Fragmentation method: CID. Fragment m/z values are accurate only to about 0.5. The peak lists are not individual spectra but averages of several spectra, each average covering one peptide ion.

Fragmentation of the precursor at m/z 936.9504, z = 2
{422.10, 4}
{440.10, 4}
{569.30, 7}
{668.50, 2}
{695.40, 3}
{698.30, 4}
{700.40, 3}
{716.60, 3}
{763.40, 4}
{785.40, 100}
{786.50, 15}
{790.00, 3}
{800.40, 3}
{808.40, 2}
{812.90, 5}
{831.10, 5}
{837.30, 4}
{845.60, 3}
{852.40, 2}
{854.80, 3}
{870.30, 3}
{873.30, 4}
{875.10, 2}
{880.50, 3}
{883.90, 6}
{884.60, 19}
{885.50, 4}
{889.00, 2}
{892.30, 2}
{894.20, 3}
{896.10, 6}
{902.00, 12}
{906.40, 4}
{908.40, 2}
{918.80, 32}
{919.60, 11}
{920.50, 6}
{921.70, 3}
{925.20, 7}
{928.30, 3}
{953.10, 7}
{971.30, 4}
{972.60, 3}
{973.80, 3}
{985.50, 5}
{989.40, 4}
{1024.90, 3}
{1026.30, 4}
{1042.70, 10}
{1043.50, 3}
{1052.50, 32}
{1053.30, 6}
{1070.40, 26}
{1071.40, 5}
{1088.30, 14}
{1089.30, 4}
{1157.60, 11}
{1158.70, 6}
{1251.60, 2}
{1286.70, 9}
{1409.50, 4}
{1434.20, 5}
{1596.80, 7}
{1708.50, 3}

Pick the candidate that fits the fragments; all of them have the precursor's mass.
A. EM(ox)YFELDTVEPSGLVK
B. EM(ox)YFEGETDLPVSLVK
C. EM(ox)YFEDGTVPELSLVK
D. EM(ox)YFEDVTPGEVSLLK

C: EM(ox)YFEDGTVPELSLVK. The number of matched b and y ions is 6 for A, 9 for B, 13 for C and 9 for D.

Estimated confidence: 99%
Ion assignments:
* 785.40 = y7
* 1070.40 = b9-H2O
* 884.60 = y8
* 786.50 = y7 13C
* 1088.30 = b9
* 1157.60 = y11
* 1042.70 = y10
* 1286.70 = y12
* 569.30 = b4-H2O
* 1596.80 = y14
* 1158.70 = y11 13C
* 1071.40 = b9-H2O 13C
* 985.50 = y9
* 831.10 = b6
* 1089.30 = b9 13C
* 885.50 = y8 13C
* 971.30 = b8-H2O
* 422.10 = b3-H2O
* 989.40 = b8
* 1409.50 = b12-H2O
* 440.10 = b3
* 698.30 = b5-H2O
* 1043.50 = y10 13C
* 870.30 = b7-H2O